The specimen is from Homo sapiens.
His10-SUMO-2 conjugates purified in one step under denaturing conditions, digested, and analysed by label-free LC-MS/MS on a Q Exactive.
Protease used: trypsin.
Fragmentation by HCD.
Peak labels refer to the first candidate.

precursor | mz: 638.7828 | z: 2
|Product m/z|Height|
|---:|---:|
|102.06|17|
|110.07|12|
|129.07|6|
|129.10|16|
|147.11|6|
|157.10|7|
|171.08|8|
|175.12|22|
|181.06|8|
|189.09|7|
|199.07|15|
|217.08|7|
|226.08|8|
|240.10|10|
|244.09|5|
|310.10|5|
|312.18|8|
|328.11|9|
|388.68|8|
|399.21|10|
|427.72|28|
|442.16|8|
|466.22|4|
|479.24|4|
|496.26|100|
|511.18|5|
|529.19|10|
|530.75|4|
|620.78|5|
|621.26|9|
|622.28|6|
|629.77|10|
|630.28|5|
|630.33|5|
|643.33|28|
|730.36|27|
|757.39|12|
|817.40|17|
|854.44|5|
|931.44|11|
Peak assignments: 175.12 y(1), 312.18 y(2), 399.21 y(3), 496.26 y(4), 643.33 y(5), 730.36 y(6), 817.40 y(7), 931.44 y(8), 466.22 y(8)^2+, 217.08 b(2), 199.07 b(2)-H2O, 328.11 b(3)-H2O, 442.16 b(4)-H2O, 529.19 b(5)-H2O, 102.06 a(1), 189.09 a(2), 226.08 int(EN-H2O), 244.09 int(EN), 110.07 H immonium
Proposed peptide: ESENSSFPSHR
ID confidence: almost certain
PTMs: none
Molecular formula: C52H77N17O21
Precursor mass error: +2.4 ppm
Intensity explained: 66%
Species: Homo sapiens
Order taken from the database: E1-S2